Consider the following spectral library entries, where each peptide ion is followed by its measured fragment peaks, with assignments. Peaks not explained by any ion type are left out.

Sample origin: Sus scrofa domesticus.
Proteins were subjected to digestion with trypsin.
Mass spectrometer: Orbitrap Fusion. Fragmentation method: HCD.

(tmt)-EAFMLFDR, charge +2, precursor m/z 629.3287
104.053 [7] "immonium M" / 112.087 [5] "immonium R-17" /
120.081 [32] "immonium F" / 157.108 [2] "y1-18" /
158.092 [13] "y1-17" / 175.119 [100] "y1" /
191.117 [5] "AF-28 internal" / 217.136 [2] "ML-28 internal" /
219.113 [5] "AF internal" / 230.170 [35] "cleaved tag" /
235.107 [3] "FD-28 internal" / 245.131 [2] "ML internal" /
251.119 [2] "FM-28 internal" / 263.102 [4] "FD internal" /
273.119 [17] "y2-17" / 279.115 [3] "FM internal" /
290.145 [7] "y2" / 331.217 [17] "a1" /
350.153 [7] "AFM internal" / 359.212 [25] "b1" /
392.199 [2] "FML internal" / 402.254 [6] "a2" /
420.187 [12] "y3-17" / 430.249 [25] "b2" /
437.213 [5] "y3" / 463.238 [3] "AFML internal" /
533.273 [2] "y4-17" / 549.323 [11] "a3" /
550.296 [5] "y4" / 577.317 [58] "b3" /
620.321 [3] "parent-18(2+)" / 664.313 [3] "y5-17" /
680.362 [10] "a4" / 681.337 [5] "y5" /
708.357 [64] "b4" / 793.444 [5] "a5" /
821.440 [26] "b5" / 828.405 [8] "y6" /
899.441 [22] "y7" / 940.512 [2] "a6" /
968.507 [3] "b6" / 1083.526 [11] "b7"
Certainty: 99%